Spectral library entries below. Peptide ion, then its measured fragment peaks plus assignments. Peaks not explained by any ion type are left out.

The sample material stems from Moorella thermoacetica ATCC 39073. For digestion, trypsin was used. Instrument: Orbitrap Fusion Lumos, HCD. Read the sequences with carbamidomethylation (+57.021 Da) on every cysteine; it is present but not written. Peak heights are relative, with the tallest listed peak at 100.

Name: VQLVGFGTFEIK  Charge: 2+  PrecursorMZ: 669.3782
120.081:12% = imm F, 129.103:10% = y1-H2O, 130.087:10% = y1-NH3, 147.113:12% = y1, 211.108:26% = b2-NH3, 214.155:5% = internal-QL-CO
228.135:100% = b2, 242.151:5% = internal-QL, 260.197:8% = y2, 324.193:5% = b3-NH3, 341.219:39% = b3, 389.241:8% = y3
435.187:6% = internal-GTFE, 536.313:9% = y4, 610.840:7% = y11-H2O^2+, 637.363:6% = y5, 694.381:20% = y6, 802.454:14% = b8
841.448:13% = y7, 898.469:78% = y8, 997.537:54% = y9, 1110.620:66% = y10, 1221.653:7% = y11-NH3
Est. probability: 99%

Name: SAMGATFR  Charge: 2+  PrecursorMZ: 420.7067
120.081:8% = imm F, 131.082:8% = a2, 157.109:2% = y1-H2O, 158.093:11% = y1-NH3, 159.077:4% = b2, 175.119:100% = y1
305.161:37% = y2-NH3, 322.188:6% = y2, 423.237:3% = y3, 494.274:3% = y4, 551.294:20% = y5, 682.336:11% = y6
Est. probability: 99%

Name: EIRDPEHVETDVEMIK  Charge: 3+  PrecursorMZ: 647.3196
110.072:72% = imm H, 129.103:55% = y1-H2O, 130.087:34% = y1-NH3, 147.113:44% = y1, 201.124:14% = internal-VE-CO, 229.118:13% = internal-VE
260.197:32% = y2, 364.161:11% = internal-PEH, 391.238:19% = y3, 430.209:12% = b7-H2O^2+, 439.212:63% = b7^2+, 445.192:13% = internal-VETD
488.746:21% = b8^2+, 496.251:13% = b4-H2O, 514.262:72% = b4, 520.282:10% = y4, 553.267:22% = b9^2+, 600.799:11% = y10^2+
603.790:9% = b10^2+, 611.315:10% = b5, 619.351:12% = y5, 652.301:24% = b11-H2O^2+, 661.306:97% = b11^2+, 710.839:35% = b12^2+
722.347:11% = b6-H2O, 740.359:100% = b6, 766.358:17% = b13-H2O^2+, 775.361:52% = b13^2+, 835.428:20% = y7, 849.422:10% = a7
877.417:30% = b7, 964.467:34% = y8, 976.485:14% = b8, 1063.535:20% = y9
Est. probability: 99%

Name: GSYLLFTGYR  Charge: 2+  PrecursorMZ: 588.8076
120.081:12% = imm F, 136.076:76% = imm Y, 175.119:34% = y1, 249.160:10% = internal-YL-CO, 277.154:6% = internal-YL, 290.114:47% = b3-H2O
308.124:19% = b3, 393.216:8% = a4, 395.203:12% = y3, 421.208:10% = b4, 496.252:27% = y4, 643.320:96% = y5
756.404:100% = y6, 869.487:39% = y7, 1032.553:6% = y8
Est. probability: 99%